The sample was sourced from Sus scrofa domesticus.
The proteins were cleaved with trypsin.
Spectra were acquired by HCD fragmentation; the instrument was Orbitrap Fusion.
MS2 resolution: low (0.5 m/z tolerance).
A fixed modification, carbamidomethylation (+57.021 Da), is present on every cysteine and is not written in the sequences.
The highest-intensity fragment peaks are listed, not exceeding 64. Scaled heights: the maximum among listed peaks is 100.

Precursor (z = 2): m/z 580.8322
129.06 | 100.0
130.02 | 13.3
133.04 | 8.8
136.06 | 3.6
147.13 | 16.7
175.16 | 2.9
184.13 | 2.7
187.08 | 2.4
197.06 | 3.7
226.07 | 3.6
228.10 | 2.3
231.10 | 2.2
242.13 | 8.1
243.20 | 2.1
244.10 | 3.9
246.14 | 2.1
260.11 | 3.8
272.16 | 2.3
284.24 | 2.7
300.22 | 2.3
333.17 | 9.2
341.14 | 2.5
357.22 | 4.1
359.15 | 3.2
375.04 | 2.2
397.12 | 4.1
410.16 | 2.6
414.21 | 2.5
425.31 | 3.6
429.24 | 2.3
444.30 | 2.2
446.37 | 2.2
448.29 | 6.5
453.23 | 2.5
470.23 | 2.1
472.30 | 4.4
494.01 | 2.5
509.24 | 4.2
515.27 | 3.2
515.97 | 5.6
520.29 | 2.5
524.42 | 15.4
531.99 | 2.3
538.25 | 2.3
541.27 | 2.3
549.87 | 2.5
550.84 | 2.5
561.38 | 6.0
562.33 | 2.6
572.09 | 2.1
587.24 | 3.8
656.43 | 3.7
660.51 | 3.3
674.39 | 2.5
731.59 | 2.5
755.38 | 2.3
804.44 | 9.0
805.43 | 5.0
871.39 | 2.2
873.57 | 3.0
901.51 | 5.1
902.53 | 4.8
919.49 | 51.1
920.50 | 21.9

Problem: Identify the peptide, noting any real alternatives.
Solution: IKDGSVIDSVK, 99%

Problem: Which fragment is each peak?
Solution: 129.06 (y1-18) | 147.13 (y1) | 242.13 (b2) | 246.14 (y2) | 333.17 (y3) | 357.22 (b3) | 414.21 (b4) | 448.29 (y4) | 524.42 (y10^2+) | 561.38 (y5) | 562.33 (y5 iso1) | 804.44 (y8) | 805.43 (y8 iso1) | 901.51 (y9-18) | 919.49 (y9) | 920.50 (y9 iso1)

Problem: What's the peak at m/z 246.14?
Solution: That's y2 at m/z 246.14, in other words the last 2 residues (VK), charge 1+.